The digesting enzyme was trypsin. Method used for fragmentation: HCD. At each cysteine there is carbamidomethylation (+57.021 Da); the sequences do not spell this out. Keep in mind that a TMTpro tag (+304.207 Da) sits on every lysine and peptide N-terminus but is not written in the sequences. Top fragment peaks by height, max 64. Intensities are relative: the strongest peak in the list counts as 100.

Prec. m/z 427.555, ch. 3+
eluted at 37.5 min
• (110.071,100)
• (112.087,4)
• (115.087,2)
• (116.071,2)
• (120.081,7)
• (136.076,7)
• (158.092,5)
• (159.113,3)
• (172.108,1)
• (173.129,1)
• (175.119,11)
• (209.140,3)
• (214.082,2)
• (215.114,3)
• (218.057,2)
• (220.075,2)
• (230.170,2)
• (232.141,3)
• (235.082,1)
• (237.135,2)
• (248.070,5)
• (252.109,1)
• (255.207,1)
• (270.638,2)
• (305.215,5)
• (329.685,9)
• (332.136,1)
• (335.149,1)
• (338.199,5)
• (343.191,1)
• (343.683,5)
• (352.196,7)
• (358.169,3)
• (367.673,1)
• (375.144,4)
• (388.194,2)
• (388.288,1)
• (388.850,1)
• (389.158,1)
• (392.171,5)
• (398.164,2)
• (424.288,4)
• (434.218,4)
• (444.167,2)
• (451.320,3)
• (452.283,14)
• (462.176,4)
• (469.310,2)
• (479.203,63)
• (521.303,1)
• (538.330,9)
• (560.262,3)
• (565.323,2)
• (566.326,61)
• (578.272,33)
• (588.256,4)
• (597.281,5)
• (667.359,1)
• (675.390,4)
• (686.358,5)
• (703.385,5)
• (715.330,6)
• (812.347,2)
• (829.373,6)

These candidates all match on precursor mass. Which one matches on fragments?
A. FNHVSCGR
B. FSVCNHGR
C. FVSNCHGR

Answer: A

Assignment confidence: 0.99
Fragment matches:
m/z 110.071: immonium H
m/z 112.087: immonium R-NH3
m/z 120.081: immonium F
m/z 158.092: y1-NH3+
m/z 175.119: y1+
m/z 209.140: internal-HV-CO
m/z 215.114: y2-NH3+
m/z 220.075: internal-SC-CO
m/z 232.141: y2+
m/z 237.135: internal-HV
m/z 248.070: internal-SC
m/z 252.109: internal-NH
m/z 305.215: cleaved tag
m/z 343.191: b3-H2O++
m/z 343.683: b3-NH3++
m/z 352.196: b3++
m/z 358.169: y6++
m/z 375.144: y3-NH3+
m/z 392.171: y3+
m/z 424.288: a1+
m/z 452.283: b1+
m/z 462.176: y4-NH3+
m/z 479.203: y4+
m/z 538.330: a2+
m/z 560.262: y5-H2O+
m/z 566.326: b2+
m/z 578.272: y5+
m/z 675.390: a3+
m/z 686.358: b3-NH3+
m/z 703.385: b3+
m/z 715.330: y6+
m/z 812.347: y7-NH3+
m/z 829.373: y7+